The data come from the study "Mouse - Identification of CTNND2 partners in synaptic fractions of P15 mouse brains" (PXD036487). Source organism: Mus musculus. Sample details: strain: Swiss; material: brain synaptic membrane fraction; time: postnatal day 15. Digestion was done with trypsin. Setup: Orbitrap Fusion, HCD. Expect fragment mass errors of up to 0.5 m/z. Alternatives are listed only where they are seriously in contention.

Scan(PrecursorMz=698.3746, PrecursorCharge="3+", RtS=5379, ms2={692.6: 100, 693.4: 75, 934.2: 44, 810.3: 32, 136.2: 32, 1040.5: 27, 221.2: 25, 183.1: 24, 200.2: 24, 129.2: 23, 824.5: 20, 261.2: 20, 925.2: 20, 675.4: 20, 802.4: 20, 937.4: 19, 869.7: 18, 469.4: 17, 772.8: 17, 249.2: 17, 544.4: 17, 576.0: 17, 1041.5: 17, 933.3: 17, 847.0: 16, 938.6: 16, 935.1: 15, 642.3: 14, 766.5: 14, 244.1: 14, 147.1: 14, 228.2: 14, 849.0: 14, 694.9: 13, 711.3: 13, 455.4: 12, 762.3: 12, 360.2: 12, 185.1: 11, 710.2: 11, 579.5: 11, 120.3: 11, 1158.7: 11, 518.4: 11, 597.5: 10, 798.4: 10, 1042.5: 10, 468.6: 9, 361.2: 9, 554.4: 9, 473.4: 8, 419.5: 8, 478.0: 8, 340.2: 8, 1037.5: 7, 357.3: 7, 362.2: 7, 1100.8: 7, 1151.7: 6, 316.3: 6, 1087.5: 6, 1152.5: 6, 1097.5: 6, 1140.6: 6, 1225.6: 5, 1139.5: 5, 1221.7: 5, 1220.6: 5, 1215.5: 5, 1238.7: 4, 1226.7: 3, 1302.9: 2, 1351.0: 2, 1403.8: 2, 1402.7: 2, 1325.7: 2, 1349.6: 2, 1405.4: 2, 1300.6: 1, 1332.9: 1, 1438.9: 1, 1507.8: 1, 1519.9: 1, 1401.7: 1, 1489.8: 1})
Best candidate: QVETIRNLVDSYMAIVNK (0.99)
PTMs: none
Molecular formula: C91H153N25O29S
Mass error: +1.6 ppm
Bonds covered: 11 of 17
Protein: Dynamin-1 (Dnm1, P39053)
Fragment annotation: p-H2O+++ = 692.6, immonium Y = 136.2, y9+ = 1040.5, a2+ = 200.2, b7-NH3+ = 824.5, y2+ = 261.2, y6+ = 675.4, b8-NH3+ = 937.4, y5+ = 544.4, b10-H2O++ = 576.0, y9+ isotope = 1041.5, y16++ = 933.3, b13-H2O++ = 766.5, y2-NH3+ = 244.1, y1+ = 147.1, b2+ = 228.2, y13++ = 762.3, y3+ = 360.2, b12++ = 710.2, b9-H2O++ = 518.4, b5-NH3+ = 554.4, y4+ = 473.4, b8++ = 478.0, b3-NH3+ = 340.2, b3+ = 357.3, b10-NH3+ = 1151.7, b10-NH3+ isotope = 1152.5, a10+ = 1140.6, y10+ = 1139.5, b11-NH3+ = 1238.7